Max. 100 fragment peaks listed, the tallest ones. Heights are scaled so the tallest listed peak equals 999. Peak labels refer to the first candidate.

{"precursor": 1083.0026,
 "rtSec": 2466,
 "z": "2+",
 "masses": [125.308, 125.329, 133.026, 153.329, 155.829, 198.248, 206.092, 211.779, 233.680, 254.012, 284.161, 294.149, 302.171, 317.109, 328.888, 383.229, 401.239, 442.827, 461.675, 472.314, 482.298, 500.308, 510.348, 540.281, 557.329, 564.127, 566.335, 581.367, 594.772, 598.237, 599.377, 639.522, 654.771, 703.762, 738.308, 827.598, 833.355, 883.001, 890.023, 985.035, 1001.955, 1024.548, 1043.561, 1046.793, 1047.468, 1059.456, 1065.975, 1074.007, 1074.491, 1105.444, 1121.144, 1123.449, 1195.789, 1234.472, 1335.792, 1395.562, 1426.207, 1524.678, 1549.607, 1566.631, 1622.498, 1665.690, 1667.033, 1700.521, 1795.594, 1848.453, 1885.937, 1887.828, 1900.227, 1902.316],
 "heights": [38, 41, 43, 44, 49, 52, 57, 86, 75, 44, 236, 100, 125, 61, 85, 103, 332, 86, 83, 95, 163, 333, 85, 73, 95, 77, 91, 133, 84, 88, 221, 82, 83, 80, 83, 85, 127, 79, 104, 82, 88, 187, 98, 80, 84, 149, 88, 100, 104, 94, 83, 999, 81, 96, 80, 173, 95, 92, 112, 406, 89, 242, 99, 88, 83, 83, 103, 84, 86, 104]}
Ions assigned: b3-18 at 284.161 | y2 at 294.149 | b3 at 302.171 | internal NSD at 317.109 | b4-18 at 383.229 | b4 at 401.239 | a5 at 472.314 | b5-18 at 482.298 | b5 at 500.308 | b6-18 at 581.367 | b6 at 599.377 | y6 at 738.308 | y15^2 at 833.355 | b11-18 at 1024.548 | y9-64 at 1059.456 | parent-18^2 at 1074.007 | parent-17^2 at 1074.491 | y9-18 at 1105.444 | y9 at 1123.449 | y12 at 1395.562 | y14-17 at 1549.607 | y14 at 1566.631 | y15 at 1665.690
Peptide matches:
- TSLVVVGNGSQPC[+57.0215]QQNSDM[+15.9949]K 90%
Modifications: carbamidomethylation on C13 and oxidation on M19
Precursor mass error: +0.8 ppm
Share of listed intensity explained: 55%
Protein: Protein GrpE (grpE, A0A916KN20)
Residues the ladder does not order: T1-L3, G7-N8, G9-Q11, P12-Q14, Q15-D18, M19-K20

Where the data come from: Taxon: Dehalococcoides mccartyi CBDB1. Experimental condition: strain: CBDB1; material: cells; medium: carbonate-buffered synthetic medium with acetate, hydrogen and 1,2,3-trichlorobenzene. enzyme=trypsin.